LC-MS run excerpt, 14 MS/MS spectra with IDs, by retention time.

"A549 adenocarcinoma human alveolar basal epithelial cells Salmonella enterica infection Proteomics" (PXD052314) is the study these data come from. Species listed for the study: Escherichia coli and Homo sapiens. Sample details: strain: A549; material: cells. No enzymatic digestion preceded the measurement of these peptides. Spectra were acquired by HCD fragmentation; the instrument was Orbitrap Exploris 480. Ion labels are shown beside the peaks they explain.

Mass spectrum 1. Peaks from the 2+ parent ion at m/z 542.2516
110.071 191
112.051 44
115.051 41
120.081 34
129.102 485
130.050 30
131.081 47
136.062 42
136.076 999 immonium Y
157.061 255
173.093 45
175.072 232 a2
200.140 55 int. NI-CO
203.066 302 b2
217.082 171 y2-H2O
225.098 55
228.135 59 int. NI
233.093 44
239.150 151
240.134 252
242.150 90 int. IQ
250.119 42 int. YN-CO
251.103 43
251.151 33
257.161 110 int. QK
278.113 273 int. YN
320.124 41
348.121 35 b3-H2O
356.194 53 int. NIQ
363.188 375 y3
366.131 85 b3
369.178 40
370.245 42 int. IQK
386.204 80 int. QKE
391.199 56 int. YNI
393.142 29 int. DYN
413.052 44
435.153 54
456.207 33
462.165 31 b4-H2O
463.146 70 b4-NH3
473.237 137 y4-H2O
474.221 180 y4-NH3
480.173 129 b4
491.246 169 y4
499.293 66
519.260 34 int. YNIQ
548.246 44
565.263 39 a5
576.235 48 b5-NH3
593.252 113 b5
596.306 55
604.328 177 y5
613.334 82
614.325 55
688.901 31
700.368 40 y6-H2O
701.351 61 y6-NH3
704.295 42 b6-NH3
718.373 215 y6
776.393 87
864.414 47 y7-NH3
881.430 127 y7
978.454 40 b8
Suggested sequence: SDYNIQKES
Certainty: secure, 99%
Mass error: +0.6 ppm

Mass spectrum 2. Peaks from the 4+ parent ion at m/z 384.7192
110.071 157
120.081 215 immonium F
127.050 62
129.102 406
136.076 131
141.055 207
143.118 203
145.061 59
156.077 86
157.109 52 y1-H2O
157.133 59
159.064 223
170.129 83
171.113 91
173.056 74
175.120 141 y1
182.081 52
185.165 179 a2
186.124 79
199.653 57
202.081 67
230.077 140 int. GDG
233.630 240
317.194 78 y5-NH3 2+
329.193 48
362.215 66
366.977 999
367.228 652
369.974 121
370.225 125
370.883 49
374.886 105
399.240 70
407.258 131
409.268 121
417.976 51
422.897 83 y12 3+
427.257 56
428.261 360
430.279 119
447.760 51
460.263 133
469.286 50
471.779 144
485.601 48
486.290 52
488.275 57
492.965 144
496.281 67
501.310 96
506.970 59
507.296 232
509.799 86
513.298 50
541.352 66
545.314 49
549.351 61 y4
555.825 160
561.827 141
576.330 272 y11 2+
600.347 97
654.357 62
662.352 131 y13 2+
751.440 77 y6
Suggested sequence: LVGDGGTGKTTFVKR
Certainty: probable, 90%
Mass error: +0.6 ppm

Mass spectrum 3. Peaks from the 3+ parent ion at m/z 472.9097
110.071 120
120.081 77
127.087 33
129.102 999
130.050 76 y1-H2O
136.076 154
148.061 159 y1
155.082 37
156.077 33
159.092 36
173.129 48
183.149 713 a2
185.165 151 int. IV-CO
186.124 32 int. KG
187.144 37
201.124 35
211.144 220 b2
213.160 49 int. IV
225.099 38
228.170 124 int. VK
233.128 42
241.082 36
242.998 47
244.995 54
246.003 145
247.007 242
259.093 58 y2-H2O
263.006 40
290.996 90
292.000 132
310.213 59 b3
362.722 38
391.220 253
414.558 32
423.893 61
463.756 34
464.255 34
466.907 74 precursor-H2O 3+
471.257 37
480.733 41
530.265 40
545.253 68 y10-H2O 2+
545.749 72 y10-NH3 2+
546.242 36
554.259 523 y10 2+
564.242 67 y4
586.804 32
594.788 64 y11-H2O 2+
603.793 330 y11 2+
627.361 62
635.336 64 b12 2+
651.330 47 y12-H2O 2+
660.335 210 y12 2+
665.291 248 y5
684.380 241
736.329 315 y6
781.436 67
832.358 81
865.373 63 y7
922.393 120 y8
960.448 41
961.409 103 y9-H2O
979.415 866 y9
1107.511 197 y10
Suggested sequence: PIVKGGEATRMEE
Certainty: secure, 99%
Mass error: -0.4 ppm

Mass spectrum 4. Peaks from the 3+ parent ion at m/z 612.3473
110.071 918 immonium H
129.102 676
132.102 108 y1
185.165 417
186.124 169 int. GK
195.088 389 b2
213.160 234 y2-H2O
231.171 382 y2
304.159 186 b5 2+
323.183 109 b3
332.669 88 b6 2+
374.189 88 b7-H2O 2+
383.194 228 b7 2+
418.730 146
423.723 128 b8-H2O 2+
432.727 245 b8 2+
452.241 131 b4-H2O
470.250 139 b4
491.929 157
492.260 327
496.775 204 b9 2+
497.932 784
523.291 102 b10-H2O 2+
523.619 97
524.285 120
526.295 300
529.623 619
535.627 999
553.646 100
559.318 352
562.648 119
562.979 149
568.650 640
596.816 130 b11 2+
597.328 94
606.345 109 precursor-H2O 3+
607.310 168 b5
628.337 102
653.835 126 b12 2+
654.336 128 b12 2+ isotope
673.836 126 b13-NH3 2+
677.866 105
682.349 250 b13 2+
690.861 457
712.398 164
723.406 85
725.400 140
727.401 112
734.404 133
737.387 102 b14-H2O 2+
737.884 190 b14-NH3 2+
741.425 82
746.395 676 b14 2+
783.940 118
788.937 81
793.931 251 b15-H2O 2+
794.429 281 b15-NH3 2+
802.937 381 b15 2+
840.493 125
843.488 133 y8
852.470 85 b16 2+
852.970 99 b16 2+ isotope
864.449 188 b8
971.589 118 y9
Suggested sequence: HGKFHGTVKAENGKLVI
Certainty: secure, 99%
Mass error: -0.7 ppm

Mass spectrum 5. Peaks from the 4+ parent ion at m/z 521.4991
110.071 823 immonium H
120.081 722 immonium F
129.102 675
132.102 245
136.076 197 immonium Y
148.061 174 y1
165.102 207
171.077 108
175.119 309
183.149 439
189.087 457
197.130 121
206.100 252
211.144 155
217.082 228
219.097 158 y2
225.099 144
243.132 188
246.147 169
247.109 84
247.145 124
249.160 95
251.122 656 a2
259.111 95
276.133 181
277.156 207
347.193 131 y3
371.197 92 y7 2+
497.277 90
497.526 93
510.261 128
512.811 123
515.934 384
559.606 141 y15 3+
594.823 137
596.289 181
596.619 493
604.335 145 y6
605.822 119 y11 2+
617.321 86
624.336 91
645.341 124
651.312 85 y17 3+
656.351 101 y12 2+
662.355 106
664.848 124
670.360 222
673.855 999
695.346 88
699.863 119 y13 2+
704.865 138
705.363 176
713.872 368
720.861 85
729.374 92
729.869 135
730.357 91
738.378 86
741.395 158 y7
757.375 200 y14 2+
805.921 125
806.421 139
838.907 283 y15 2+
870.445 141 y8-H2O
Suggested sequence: MFQYDSTHGKFHGTVKAE
Certainty: secure, 99%
Mass error: +2.1 ppm

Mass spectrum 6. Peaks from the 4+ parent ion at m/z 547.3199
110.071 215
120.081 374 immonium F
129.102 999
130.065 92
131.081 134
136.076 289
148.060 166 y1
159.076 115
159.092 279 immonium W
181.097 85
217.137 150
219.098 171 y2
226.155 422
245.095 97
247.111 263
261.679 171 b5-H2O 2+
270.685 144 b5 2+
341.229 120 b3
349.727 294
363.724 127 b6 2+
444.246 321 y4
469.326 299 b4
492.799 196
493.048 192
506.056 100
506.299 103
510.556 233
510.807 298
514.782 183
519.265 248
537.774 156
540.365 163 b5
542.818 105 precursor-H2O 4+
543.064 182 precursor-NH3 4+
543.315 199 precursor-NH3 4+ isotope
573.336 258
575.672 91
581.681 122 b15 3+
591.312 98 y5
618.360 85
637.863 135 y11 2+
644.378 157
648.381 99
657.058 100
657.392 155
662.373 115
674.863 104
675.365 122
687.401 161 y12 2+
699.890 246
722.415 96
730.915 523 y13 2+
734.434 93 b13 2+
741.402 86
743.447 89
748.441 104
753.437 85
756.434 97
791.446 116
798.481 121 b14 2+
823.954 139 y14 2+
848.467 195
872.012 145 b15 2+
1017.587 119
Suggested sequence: RALKAWSVARLSQKFPKAE
Certainty: secure, 99%
Mass error: +1.0 ppm
Apparently also in the isolation window: M(+15.99)PGFAPLTSR (2+, m/z 546.78): b2 245.095, y5 573.336, y6 644.378, y7 791.446, y8 848.467

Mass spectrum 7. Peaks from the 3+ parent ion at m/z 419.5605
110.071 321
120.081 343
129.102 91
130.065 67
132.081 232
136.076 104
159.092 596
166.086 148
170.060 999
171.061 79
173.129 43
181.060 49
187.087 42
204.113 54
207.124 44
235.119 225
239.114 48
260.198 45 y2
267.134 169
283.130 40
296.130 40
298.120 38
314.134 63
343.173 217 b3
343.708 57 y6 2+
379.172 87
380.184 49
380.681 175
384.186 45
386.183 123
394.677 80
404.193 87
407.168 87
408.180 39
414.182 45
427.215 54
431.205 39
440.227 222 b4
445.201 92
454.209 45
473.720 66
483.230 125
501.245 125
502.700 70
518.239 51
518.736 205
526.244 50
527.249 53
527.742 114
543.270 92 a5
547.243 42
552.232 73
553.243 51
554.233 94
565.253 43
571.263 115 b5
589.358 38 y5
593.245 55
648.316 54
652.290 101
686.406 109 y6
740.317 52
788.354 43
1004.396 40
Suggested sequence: RGEPMPSELKL
Certainty: probable, 90%
Mass error: +0.2 ppm

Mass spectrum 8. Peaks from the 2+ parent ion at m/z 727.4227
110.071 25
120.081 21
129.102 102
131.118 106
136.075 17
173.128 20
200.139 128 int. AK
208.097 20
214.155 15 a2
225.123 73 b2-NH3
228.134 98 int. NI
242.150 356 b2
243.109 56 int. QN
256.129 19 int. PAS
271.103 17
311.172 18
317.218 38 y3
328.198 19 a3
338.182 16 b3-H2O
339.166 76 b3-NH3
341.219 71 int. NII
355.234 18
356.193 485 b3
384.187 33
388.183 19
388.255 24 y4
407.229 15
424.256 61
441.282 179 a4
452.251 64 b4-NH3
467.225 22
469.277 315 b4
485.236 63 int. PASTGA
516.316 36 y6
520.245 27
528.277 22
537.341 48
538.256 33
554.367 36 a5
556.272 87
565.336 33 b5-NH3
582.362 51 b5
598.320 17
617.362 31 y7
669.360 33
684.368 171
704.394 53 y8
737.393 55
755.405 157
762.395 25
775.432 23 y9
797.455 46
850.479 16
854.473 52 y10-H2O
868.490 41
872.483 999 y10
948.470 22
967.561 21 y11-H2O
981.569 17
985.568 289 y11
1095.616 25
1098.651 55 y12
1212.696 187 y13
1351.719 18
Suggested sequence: LQNIIPASTGAAKAV
Certainty: secure, 99%
Mass error: +0.6 ppm

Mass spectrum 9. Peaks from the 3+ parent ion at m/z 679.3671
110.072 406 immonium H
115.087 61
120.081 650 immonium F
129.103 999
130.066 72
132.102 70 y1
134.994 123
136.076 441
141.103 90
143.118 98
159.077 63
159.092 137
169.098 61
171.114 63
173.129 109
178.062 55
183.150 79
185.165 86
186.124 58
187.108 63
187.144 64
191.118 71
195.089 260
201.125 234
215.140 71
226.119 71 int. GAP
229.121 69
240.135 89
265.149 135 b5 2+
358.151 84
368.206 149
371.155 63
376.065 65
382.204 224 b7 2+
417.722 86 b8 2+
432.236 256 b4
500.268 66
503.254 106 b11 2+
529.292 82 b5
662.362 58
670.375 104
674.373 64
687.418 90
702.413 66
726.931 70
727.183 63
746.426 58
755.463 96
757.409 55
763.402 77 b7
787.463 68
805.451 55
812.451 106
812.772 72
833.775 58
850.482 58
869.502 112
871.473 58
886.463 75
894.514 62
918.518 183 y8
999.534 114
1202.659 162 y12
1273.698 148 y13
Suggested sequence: RFGAPPHAGGGIGLERVTML
Certainty: probable, 90%
Mass error: +0.5 ppm

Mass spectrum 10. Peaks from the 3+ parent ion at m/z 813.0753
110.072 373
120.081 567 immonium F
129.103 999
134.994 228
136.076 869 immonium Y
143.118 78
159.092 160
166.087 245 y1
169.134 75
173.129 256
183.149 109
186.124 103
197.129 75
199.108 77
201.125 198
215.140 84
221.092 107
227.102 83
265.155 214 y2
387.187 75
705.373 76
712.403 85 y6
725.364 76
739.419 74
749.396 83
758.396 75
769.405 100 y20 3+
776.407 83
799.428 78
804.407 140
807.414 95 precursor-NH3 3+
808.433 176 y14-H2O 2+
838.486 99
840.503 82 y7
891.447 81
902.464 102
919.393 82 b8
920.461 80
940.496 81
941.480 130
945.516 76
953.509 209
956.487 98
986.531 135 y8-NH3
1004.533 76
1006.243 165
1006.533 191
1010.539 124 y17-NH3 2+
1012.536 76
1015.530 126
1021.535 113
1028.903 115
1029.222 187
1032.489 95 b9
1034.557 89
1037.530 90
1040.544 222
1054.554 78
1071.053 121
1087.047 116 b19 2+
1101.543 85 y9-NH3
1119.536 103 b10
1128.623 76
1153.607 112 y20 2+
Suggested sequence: MPDGQFKDISLSDYKGKYVVF
Certainty: probable, 90%
Mass error: +0.2 ppm

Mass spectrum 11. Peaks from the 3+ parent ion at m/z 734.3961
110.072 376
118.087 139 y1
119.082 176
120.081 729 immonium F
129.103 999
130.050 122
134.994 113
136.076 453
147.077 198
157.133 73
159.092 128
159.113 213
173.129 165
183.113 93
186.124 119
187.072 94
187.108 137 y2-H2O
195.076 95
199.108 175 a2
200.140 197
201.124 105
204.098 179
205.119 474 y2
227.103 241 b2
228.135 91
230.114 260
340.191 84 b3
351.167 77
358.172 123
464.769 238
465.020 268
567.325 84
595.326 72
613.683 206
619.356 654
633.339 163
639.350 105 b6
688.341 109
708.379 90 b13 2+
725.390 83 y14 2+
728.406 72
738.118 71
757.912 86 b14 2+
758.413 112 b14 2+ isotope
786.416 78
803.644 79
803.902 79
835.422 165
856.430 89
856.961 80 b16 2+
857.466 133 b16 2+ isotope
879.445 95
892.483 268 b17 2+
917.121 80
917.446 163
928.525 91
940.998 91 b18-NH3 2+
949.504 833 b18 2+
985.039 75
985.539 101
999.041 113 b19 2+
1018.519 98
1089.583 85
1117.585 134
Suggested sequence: PELNGKLTGMAFRVPTANVSV
Certainty: secure, 99%
Mass error: -0.4 ppm

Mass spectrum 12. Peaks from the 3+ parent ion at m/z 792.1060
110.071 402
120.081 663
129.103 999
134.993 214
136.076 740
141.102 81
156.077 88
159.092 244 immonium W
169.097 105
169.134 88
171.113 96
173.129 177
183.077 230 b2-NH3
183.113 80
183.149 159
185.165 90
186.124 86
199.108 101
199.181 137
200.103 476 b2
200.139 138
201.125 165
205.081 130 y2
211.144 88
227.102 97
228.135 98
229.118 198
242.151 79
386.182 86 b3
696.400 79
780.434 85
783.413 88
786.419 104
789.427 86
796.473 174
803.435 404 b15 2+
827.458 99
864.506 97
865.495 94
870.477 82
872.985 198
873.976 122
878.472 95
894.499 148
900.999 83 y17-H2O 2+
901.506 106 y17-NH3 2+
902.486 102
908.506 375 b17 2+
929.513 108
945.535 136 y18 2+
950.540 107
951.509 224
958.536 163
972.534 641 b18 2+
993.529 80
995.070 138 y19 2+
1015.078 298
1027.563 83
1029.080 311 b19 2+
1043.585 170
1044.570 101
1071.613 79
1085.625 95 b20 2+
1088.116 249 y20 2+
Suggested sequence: AQWVAEALRAPRAGQPLQLLDA
Certainty: probable, 90%
Mass error: +1.9 ppm

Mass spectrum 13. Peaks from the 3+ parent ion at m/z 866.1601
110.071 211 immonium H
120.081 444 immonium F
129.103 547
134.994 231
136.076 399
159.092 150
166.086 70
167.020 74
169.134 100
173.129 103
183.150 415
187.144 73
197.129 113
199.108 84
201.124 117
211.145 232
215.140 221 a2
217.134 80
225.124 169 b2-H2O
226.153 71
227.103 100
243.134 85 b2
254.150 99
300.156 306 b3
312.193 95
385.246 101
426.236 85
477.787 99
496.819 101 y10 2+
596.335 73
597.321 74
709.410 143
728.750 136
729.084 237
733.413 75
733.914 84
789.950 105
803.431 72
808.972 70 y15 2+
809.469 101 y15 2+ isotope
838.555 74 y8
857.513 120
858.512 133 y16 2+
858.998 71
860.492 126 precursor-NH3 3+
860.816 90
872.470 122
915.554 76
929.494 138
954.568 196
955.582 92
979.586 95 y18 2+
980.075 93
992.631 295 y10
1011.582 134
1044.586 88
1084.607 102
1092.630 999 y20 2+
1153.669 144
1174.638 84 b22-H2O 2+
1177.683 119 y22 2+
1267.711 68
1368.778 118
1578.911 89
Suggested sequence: ELGLPEELVSRHPFPGPGLAIRVI
Certainty: probable, 90%
Mass error: +1.8 ppm

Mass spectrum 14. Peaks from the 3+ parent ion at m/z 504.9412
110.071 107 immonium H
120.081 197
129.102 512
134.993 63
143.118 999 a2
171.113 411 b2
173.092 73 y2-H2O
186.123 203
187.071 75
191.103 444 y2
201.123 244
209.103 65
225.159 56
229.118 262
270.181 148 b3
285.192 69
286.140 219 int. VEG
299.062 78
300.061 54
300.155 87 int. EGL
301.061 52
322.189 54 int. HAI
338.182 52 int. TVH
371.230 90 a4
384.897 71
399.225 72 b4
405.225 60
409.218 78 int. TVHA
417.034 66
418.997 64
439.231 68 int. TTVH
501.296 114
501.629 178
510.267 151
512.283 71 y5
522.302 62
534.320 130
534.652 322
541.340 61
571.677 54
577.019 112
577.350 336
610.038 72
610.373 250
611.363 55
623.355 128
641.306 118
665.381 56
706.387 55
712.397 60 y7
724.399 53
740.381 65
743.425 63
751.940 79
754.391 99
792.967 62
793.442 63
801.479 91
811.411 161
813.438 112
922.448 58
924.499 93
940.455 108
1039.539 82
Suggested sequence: GIVEGLMTTVHAITA
Certainty: secure, 99%
Mass error: +0.0 ppm